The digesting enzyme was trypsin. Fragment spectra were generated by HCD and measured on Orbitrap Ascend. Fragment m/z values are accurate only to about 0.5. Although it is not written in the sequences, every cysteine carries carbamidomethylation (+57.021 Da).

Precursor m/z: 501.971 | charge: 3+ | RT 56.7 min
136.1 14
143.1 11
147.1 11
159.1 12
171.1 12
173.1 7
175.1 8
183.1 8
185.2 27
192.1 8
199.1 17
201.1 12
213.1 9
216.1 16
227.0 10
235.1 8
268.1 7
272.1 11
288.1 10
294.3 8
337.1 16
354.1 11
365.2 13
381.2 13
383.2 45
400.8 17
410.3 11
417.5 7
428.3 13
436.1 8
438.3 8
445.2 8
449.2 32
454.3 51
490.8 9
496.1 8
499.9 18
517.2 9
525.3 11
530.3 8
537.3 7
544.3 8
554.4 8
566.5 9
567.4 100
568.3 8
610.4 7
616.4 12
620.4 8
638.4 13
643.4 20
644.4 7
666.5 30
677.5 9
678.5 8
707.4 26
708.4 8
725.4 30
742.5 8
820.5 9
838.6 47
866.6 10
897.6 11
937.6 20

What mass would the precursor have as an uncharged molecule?
Using (m/z − 1.00728) × 3, the mass is 1502.891 Da.

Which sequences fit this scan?
#1 K[Label:13C(6)15N(2)]QYPISLVLAPTR[Label:13C(6)15N(4)] (prob. 99%)

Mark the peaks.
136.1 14 imm Y
143.1 11 ?
147.1 11 ?
159.1 12 ?
171.1 12 ?
173.1 7 ?
175.1 8 ?
183.1 8 ?
185.2 27 y1
192.1 8 ?
199.1 17 ?
201.1 12 ?
213.1 9 ?
216.1 16 ?
227.0 10 ?
235.1 8 ?
268.1 7 y2-H2O
272.1 11 ?
288.1 10 ?
294.3 8 ?
337.1 16 ?
354.1 11 ?
365.2 13 ?
381.2 13 ?
383.2 45 y3
400.8 17 ?
410.3 11 b3-H2O
417.5 7 ?
428.3 13 b3
436.1 8 ?
438.3 8 ?
445.2 8 ?
449.2 32 ?
454.3 51 y4
490.8 9 ?
496.1 8 precursor-H2O+++
499.9 18 ?
517.2 9 ?
525.3 11 b4
530.3 8 ?
537.3 7 ?
544.3 8 ?
554.4 8 ?
566.5 9 ?
567.4 100 y5
568.3 8 y5 isotope
610.4 7 ?
616.4 12 ?
620.4 8 ?
638.4 13 b5
643.4 20 ?
644.4 7 ?
666.5 30 y6
677.5 9 ?
678.5 8 ?
707.4 26 b6-H2O
708.4 8 ?
725.4 30 b6
742.5 8 ?
820.5 9 b7-H2O
838.6 47 b7
866.6 10 y8
897.6 11 ?
937.6 20 b8

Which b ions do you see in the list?
b3, b4, b5, b6, b7 and b8.